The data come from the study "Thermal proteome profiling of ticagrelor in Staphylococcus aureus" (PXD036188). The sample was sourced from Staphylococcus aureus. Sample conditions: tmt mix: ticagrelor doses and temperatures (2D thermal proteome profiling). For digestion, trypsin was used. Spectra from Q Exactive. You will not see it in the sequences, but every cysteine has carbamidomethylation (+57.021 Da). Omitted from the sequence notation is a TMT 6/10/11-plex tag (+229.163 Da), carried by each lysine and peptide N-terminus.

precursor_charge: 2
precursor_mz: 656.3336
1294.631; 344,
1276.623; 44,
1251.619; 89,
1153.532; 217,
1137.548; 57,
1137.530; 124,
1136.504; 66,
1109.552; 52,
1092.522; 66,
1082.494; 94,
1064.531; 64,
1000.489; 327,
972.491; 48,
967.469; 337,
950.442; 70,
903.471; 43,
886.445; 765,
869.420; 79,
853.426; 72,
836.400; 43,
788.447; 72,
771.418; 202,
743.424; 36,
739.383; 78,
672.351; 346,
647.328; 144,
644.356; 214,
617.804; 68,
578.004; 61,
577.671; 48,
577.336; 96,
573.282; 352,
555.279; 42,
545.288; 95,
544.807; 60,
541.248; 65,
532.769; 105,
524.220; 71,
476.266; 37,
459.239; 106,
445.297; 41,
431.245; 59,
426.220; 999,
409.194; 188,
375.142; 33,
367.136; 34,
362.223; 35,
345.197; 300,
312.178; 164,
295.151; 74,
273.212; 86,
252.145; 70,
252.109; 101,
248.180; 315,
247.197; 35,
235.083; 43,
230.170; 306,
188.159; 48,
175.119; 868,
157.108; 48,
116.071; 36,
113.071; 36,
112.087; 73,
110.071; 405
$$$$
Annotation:
175.119: y1
312.178: y2
426.220: y3
541.248: y4
739.383: y6
853.426: y7
967.469: y8
345.197: b1
459.239: b2
573.282: b3
672.351: b4
771.418: b5
886.445: b6
1000.489: b7
1137.548: b8
157.108: y1-H2O
295.151: y2-NH3
409.194: y3-NH3
524.220: y4-NH3
836.400: y7-NH3
950.442: y8-NH3
869.420: b6-NH3
431.245: a2
545.288: a3
644.356: a4
743.424: a5
972.491: a7
1109.552: a8
647.328: prec-H2O++
252.109: internal-NH
367.136: internal-DNH
110.071: imm H
112.087: imm R-NH3
230.170: intact tag
Interpretation: DNNVVDNHR [99%]
Modified residues: only the fixed ones
Chemical formula: C50[13C]4H87N18[15N]O19
Calculated mass: 1310.6530 Da
Explained intensity: 74%
Bond coverage: 8 of 8
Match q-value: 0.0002
Precursor neutral mass: 1310.653 Da